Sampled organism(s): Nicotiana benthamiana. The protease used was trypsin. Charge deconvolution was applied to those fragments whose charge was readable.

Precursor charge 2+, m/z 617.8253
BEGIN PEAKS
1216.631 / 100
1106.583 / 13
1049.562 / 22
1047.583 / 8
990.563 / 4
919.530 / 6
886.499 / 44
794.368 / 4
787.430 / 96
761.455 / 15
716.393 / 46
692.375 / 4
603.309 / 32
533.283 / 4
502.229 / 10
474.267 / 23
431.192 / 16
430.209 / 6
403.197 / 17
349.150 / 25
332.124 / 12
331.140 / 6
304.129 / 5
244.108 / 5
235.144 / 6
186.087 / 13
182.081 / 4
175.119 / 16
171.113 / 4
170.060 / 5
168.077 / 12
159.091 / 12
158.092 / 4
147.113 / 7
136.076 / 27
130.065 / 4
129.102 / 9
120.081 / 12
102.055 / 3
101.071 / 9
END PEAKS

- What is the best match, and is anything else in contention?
  QGYVALEGLER
Certainty: 0.99

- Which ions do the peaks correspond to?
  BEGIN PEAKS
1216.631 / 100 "n/a"
1106.583 / 13 "y10"
1049.562 / 22 "y9"
1047.583 / 8 "n/a"
990.563 / 4 "n/a"
919.530 / 6 "n/a"
886.499 / 44 "y8"
794.368 / 4 "n/a"
787.430 / 96 "y7"
761.455 / 15 "n/a"
716.393 / 46 "y6"
692.375 / 4 "n/a"
603.309 / 32 "y5"
533.283 / 4 "n/a"
502.229 / 10 "b5-NH3"
474.267 / 23 "y4"
431.192 / 16 "b4-NH3"
430.209 / 6 "b4-H2O"
403.197 / 17 "n/a"
349.150 / 25 "b3"
332.124 / 12 "b3-NH3"
331.140 / 6 "b3-H2O"
304.129 / 5 "n/a"
244.108 / 5 "n/a"
235.144 / 6 "n/a"
186.087 / 13 "b2"
182.081 / 4 "n/a"
175.119 / 16 "y1"
171.113 / 4 "internal VA"
170.060 / 5 "n/a"
168.077 / 12 "b2-H2O"
159.091 / 12 "n/a"
158.092 / 4 "a2"
147.113 / 7 "n/a"
136.076 / 27 "immonium Y"
130.065 / 4 "n/a"
129.102 / 9 "n/a"
120.081 / 12 "n/a"
102.055 / 3 "immonium E"
101.071 / 9 "a1"
END PEAKS

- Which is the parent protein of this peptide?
  Uncharacterized protein LOC104218021 (LOC104218021, A0A1U7VP30, Nicotiana sylvestris), residues 195 to 205; number of other genes with the same peptide: 3.

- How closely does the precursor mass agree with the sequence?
  The m/z calculates to 617.8250, so the error is +0.6 ppm.

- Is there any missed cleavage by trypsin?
  It has none.